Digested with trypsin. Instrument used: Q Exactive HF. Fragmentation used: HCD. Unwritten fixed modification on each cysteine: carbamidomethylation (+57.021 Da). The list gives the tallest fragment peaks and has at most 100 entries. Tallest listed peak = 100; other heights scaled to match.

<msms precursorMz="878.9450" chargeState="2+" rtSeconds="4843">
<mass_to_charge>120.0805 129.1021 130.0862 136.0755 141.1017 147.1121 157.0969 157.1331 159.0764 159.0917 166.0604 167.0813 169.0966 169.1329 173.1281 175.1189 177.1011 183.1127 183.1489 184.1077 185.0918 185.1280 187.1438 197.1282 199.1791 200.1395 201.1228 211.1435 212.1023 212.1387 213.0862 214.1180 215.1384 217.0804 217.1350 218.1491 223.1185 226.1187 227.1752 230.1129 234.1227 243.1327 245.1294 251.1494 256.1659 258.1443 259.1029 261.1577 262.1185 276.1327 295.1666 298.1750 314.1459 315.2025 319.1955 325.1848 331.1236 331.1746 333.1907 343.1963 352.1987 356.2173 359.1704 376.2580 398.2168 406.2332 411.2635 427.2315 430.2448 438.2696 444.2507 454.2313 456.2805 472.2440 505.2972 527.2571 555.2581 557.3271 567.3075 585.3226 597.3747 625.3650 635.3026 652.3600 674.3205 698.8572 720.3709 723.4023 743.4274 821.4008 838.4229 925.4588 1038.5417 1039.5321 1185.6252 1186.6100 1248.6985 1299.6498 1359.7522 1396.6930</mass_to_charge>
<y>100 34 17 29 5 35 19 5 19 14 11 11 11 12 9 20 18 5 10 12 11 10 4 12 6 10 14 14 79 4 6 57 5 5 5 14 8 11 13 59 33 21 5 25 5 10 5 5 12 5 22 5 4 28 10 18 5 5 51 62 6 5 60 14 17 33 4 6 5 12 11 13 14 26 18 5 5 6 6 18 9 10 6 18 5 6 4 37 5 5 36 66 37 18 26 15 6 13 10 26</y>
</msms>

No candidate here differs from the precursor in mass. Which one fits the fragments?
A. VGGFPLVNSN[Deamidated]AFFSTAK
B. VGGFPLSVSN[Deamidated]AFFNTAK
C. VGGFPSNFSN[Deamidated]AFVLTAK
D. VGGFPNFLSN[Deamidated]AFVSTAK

D, that is, VGGFPNFLSN[Deamidated]AFVSTAK. b and y ion matches: 9 for A, 8 for B, 8 for C and 16 for D.

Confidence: 0.99
Fragment annotation:
  120.0805 imm. F
  925.4588 y9+
  359.1704 internal FPN
  214.1180 b3+
  1038.5417 y10+
  723.4023 y7+
  838.4229 y8+
  147.1121 y1+
  129.1021 a2+
  406.2332 y4+
  1396.6930 y13+
  1185.6252 y11+
  157.0969 b2+
  652.3600 y6+
  505.2972 y5+
  130.0862 y1-NH3+
  201.1228 y2-NH3+
  218.1491 y2+
  1299.6498 y12+
  454.2313 y9-H2O++
  262.1185 internal GGF
  319.1955 y3+
  200.1395 y2-H2O+
  698.8572 y13++
  821.4008 y8-NH3+
  555.2581 b6-NH3+